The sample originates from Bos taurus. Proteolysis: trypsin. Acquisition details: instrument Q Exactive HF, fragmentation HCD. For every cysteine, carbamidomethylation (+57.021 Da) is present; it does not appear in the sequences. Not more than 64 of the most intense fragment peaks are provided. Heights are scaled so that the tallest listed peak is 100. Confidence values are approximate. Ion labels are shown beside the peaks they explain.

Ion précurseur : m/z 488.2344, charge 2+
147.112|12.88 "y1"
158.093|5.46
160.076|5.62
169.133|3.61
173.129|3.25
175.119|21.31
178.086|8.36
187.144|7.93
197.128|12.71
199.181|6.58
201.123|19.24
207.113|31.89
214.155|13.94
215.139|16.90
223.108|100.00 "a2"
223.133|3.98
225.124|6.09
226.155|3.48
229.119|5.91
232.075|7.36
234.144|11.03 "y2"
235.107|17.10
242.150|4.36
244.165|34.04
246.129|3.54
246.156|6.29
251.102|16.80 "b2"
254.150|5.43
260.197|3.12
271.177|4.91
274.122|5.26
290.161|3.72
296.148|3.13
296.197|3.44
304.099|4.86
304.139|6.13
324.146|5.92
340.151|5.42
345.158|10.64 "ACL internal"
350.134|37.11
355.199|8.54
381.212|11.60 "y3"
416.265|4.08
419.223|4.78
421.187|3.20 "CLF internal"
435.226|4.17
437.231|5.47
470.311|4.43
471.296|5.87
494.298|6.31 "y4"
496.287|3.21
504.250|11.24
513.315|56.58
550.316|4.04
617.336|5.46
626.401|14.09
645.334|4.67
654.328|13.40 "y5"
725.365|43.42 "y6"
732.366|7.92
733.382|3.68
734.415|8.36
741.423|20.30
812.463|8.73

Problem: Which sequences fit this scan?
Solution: SYACLFSK
Confidence in the match: near certain, 99%
Likely co-fragmented peptide: YADLPGIAR/2 at m/z 488.27, with y1 at 175.119; b2 at 235.107; y2 at 246.156; b3 at 350.134; y5 at 513.315; y6 at 626.401; y7 at 741.423; y8 at 812.463